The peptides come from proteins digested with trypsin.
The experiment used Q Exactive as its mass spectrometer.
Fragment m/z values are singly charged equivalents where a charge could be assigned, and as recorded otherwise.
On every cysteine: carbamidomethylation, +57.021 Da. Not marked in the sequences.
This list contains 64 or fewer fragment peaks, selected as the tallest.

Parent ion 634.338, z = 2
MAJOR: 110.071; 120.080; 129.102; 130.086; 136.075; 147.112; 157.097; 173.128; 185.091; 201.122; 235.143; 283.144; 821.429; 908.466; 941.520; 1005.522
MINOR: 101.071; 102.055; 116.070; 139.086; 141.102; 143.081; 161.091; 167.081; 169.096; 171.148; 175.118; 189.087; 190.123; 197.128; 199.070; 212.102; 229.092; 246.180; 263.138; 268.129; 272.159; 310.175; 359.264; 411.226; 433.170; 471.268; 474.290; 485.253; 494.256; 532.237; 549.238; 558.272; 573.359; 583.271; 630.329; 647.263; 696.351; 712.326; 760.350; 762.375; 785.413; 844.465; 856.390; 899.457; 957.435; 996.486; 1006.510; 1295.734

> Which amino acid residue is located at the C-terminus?
K, that is, lysine.

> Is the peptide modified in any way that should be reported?
Yep: oxidation on M6.

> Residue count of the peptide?
Peptide length = 11 residues.

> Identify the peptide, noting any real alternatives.
YVPSTM[Oxidation]VDLVK
Posterior probability: 0.90
Not ruled out: n/a

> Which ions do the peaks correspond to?
y1-H2O: 129.102
y1-NH3: 130.086
Imm-Y: 136.075
y1: 147.112
int. PS-CO: 157.097
int. ST-CO: 161.091
int. PS-H2O: 167.081
int. PS: 185.091
int. ST: 189.087
int. VP: 197.128
a2: 235.143
y2: 246.180
b2: 263.138
y3: 359.264
y7++: 411.226
int. PSTM[Oxidation]: 433.170
y4: 474.290
y9-H2O++: 494.256
y5: 573.359
y8: 908.466
y9-CH4SO: 941.520
y9: 1005.522

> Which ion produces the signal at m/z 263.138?
m/z 263.138 is labelled b2, which refers to the first 2 residues (YV), charge 1+.